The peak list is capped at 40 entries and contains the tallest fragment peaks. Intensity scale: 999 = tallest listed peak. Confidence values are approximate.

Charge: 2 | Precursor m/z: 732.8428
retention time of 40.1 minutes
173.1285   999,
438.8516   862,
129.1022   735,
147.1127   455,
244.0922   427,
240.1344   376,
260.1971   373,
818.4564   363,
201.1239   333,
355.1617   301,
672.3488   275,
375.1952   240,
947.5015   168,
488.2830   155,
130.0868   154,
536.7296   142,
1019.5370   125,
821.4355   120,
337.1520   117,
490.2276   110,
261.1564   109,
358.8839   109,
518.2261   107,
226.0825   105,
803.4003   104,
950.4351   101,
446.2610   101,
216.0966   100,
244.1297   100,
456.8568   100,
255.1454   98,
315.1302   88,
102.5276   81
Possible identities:
- SINEAM[+15.9949]EWLNNK (99%)
Modified residues: oxidation on M6
Chemical formula: C62H97N17O22S
Monoisotopic mass: 1463.6715 Da
Precursor mass error: -0.3 ppm
Share of listed intensity explained: 44%
Interpreted peaks:
* 129.1022 = y1-H2O
* 130.0868 = y1-NH3
* 147.1127 = y1
* 173.1285 = a2
* 201.1239 = b2
* 244.1297 = y2-NH3
* 261.1564 = y2
* 315.1302 = NEA internal
* 375.1952 = y3
* 488.2830 = y4
* 803.4003 = y6
* 950.4351 = y7

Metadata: This sample is of Xenopus laevis origin. The study asks which phosphatase dephosphorylates Arpp19 at serine 109 to release Xenopus oocytes from prophase arrest in response to progesterone, and identifies PP2A-B55δ. Proteomic analysis by LC-MS/MS was used in support of this work. The proteins underwent trypsin digestion. Data acquired on Q Exactive Plus.